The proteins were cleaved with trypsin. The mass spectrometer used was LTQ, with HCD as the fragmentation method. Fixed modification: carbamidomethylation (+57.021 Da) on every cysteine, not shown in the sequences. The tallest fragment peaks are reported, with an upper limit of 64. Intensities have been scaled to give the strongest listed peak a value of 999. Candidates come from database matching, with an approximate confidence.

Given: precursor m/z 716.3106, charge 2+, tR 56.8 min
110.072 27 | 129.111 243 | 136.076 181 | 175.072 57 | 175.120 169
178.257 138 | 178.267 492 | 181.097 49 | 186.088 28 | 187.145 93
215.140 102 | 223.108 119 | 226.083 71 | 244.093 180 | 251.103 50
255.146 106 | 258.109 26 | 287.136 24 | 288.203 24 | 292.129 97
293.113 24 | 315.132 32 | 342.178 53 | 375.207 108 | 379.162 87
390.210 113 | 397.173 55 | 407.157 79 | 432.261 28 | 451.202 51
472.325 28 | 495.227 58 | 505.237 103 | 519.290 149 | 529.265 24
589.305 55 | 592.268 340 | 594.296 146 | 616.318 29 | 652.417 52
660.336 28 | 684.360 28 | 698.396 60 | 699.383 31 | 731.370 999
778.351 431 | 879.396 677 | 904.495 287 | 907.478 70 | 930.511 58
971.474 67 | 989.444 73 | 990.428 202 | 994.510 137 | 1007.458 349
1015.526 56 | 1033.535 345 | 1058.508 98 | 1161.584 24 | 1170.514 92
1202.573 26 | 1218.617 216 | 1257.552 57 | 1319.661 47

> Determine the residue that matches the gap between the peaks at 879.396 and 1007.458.
The two peaks differ by 128.062; this matches glutamine (Q), residue mass 128.059.

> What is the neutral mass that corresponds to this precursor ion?
Neutral mass = 2 × (m/z − 1.00728) = 1430.607 Da.

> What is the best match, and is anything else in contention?
SSSYQTWSDTNR
Certainty: high, 99%
Other candidates: none in contention

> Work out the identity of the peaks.
136.076 Y immonium, 175.072 b2, 175.120 y1, 244.093 b3-H2O, 379.162 int SYQ, 390.210 y3, 407.157 b4-H2O, 495.227 y8-H2O 2+, 505.237 y4, 592.268 y5, 778.351 y6, 879.396 y7, 989.444 y8-H2O, 990.428 y8-NH3, 1007.458 y8, 1170.514 y9, 1257.552 y10

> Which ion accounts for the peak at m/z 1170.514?
At m/z 1170.514: y9, corresponding to the last 9 residues (YQTWSDTNR), charge 1+.

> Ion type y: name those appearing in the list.
y1, y3, y4, y5, y6, y7, y8, y9 and y10.

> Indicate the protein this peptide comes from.
Conjugal transfer protein J (trbJ, Q2K2Q6), residues 148 to 159.